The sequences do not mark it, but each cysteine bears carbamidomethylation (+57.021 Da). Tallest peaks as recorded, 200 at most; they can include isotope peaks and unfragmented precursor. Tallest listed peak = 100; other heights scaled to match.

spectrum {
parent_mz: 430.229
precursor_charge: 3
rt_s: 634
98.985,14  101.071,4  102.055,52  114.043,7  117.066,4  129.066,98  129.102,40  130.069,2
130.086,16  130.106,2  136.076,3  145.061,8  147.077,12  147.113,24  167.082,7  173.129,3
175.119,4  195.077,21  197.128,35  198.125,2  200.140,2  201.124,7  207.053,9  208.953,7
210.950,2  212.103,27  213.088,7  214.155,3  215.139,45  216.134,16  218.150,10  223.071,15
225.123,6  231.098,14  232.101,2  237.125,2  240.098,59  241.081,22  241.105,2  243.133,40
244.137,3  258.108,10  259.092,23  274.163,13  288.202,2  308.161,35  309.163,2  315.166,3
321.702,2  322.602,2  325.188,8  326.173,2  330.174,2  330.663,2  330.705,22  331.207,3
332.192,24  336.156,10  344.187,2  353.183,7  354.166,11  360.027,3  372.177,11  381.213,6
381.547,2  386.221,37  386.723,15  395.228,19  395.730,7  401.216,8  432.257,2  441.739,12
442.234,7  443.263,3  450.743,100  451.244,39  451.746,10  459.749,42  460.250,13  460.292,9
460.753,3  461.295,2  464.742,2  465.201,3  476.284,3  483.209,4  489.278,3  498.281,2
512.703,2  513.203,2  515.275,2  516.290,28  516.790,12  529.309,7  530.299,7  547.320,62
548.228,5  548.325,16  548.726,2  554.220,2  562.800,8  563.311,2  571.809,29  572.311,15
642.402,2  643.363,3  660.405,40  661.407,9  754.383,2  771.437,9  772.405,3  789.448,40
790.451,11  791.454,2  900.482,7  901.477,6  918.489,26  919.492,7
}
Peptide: EQIEELSKNAK
Assignment confidence: 99%
Close rivals: none in contention
Modifications: none
Formula: C54H93N15O21
Bonds covered: 9 of 10
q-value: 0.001
Precursor neutral mass: 1287.665 Da
Peak labels: 101.071 immonium Q, 102.055 a(1), 129.102 y(1)-18, 130.086 y(1)-17, 130.106 y(1)-18+i, 147.113 y(1), 198.125 int. SK-18, 200.140 y(2)-18, 201.124 y(2)-17, 215.139 int. IE-28, 216.134 int. SK, 218.150 y(2), 225.123 int. IE-18, 231.098 int. EE-28, 232.101 int. EE-28+i, 240.098 b(2)-18, 241.081 b(2)-17, 243.133 int. IE, 244.137 int. IE+i, 258.108 b(2), 259.092 int. EE, 274.163 y(5)^2, 315.166 y(3)-17, 321.702 y(6)-18^2, 330.174 int. SKN, 330.705 y(6)^2, 331.207 y(6)^2+i, 332.192 y(3), 353.183 b(3)-18, 354.166 b(3)-17, 372.177 int. IEE, 386.221 y(7)-18^2, 386.723 y(7)-18^2+i, 395.228 y(7)^2, 395.730 y(7)^2+i, 401.216 int. SKNA, 443.263 y(4)-17, 450.743 y(8)-18^2, 451.244 y(8)-18^2+i, 451.746 y(8)-18^2+2i, 459.749 y(8)^2, 460.250 y(8)^2+i, 460.292 y(4), 460.753 y(8)^2+2i, 461.295 y(4)+i, 483.209 b(4)-17, 516.290 y(9)^2, 516.790 y(9)^2+i, 529.309 y(5)-18, 530.299 y(5)-17, 547.320 y(5), 548.325 y(5)+i, 571.809 y(10)-17^2, 572.311 y(10)-17^2+i, 660.405 y(6), 661.407 y(6)+i, 771.437 y(7)-18, 789.448 y(7), 790.451 y(7)+i, 791.454 y(7)+2i, 900.482 y(8)-18, 918.489 y(8), 919.492 y(8)+i

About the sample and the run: Protease for the digest: trypsin. Acquisition details: instrument Q Exactive HF, fragmentation HCD.